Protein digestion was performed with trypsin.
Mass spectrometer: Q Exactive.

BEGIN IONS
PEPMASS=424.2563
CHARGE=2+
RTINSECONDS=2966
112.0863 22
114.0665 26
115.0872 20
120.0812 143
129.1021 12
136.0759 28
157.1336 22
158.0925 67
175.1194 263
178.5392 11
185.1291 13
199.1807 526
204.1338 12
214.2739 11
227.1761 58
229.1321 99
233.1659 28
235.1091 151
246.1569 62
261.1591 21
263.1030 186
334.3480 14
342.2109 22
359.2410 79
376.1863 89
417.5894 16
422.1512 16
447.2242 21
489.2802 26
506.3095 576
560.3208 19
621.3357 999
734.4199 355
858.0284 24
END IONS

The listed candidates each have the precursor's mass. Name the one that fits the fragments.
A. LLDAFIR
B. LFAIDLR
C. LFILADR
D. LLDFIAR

Answer: D
b and y ions that find a matching peak: 5 for A, 3 for B, 3 for C and 7 for D.

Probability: 0.98
Explained peaks: immonium R-NH3 = 112.09, immonium F = 120.08, int(IA-CO) = 157.13, y1-NH3 = 158.09, y1 = 175.12, int(IA) = 185.13, a2 = 199.18, b2 = 227.18, y2-NH3 = 229.13, int(FI-CO) = 233.17, int(DF-CO) = 235.11, y2 = 246.16, int(FI) = 261.16, int(DF) = 263.10, y3-NH3 = 342.21, y3 = 359.24, int(LDF) = 376.19, int(DFIA) = 447.22, y4 = 506.31, y5 = 621.34, y6 = 734.42